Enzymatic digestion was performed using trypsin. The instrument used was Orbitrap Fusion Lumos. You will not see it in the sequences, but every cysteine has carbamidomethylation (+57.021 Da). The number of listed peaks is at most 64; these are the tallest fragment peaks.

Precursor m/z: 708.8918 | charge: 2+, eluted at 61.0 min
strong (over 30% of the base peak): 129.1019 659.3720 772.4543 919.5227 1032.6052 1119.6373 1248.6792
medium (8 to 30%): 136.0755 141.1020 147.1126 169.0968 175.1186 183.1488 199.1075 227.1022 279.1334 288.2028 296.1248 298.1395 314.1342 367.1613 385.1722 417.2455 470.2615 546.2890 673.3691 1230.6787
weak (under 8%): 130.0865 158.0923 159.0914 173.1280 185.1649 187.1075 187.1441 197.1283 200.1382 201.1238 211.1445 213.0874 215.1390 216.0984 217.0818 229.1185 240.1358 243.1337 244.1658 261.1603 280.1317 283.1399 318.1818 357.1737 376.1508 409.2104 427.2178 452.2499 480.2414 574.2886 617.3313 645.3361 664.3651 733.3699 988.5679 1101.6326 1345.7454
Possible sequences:
1. APESLFLLEELR - 0.99
Modified residues: none | Theoretical neutral mass: 1415.7660 Da | Matched intensity: 77% | Observed mass: 1415.769 Da
Assignments: a2 141.1020, y1-NH3 158.0923, b2 169.0968, int(SL-CO) 173.1280, y1 175.1186, int(PE-CO) 199.1075, int(SL) 201.1238, int(LE-CO) 215.1390, int(ES) 217.0818, int(PE) 227.1022, int(LE) 243.1337, int(LF) 261.1603, b3-H2O 280.1317, y2 288.2028, int(PES-H2O) 296.1248, b3 298.1395, int(PES) 314.1342, a4 357.1737, b4-H2O 367.1613, b4 385.1722, y3 417.2455, int(PESL) 427.2178, b5-H2O 480.2414, y4 546.2890, int(PESLF) 574.2886, y5 659.3720, y11-H2O²⁺ 664.3651, y11²⁺ 673.3691, y6 772.4543, y7 919.5227, y8 1032.6052, y9-H2O 1101.6326, y9 1119.6373, y10-H2O 1230.6787, y10 1248.6792, y11 1345.7454